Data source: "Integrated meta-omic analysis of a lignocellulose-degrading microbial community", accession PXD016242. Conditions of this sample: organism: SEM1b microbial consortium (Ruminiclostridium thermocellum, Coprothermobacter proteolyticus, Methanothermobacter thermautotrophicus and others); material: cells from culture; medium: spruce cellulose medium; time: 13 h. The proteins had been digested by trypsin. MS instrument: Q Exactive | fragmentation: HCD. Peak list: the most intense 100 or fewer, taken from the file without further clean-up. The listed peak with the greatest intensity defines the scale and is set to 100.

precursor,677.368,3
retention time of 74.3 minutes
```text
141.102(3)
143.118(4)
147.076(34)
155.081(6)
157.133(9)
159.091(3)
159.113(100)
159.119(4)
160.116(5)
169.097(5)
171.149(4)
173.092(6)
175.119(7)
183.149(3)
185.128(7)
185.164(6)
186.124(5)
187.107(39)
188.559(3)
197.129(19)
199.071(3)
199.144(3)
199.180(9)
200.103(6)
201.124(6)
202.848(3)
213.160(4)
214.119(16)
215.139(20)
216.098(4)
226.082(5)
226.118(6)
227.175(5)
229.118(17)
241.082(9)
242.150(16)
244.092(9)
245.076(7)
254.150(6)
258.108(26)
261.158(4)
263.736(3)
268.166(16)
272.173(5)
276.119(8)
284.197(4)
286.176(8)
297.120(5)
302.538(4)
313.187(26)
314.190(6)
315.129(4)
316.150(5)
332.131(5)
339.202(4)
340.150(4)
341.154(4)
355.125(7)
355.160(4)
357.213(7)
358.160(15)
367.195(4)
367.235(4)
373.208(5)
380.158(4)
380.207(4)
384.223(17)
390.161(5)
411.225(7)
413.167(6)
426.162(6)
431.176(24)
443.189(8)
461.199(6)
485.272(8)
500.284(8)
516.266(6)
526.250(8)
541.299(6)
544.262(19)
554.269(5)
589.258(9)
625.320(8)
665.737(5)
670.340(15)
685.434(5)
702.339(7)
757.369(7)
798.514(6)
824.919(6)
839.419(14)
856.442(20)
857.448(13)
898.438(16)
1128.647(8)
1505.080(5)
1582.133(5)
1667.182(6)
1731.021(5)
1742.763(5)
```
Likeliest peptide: none found